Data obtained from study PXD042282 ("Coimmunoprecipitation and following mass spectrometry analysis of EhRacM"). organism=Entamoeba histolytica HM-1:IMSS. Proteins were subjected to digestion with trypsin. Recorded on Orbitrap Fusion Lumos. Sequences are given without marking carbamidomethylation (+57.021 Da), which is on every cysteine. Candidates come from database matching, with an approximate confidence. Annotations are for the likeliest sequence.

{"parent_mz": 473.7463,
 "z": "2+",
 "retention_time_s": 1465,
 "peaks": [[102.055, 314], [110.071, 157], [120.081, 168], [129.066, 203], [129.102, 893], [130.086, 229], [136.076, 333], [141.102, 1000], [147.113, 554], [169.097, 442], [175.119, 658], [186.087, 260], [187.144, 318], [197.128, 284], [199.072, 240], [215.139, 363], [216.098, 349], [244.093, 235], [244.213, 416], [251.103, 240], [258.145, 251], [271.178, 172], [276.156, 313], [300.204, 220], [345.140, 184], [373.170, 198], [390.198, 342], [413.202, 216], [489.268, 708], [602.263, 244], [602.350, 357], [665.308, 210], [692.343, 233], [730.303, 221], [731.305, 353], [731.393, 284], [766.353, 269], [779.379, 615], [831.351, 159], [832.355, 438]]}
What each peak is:
- y1 +K, 147.113
- y2 +E, 276.156
- y3 +N, 390.198
- y4 +V, 489.268
- y5 +I, 602.350
- y6 +E, 731.393
- b2 +TN, 216.098
- b3 +E, 345.140
- y1-18, 129.102
- y1-17, 130.086
- y2-18, 258.145
- y3-17, 373.170
- b2-17, 199.072
- immonium E, 102.055
Peptide: TNEIVNEK 99%
Molecular formula: C39H67N11O16; Calculated mass: 945.4767 Da; Error: +1.4 ppm; Bond coverage: 6 of 7; Taxon: Entamoeba histolytica; Observed mass: 945.478 Da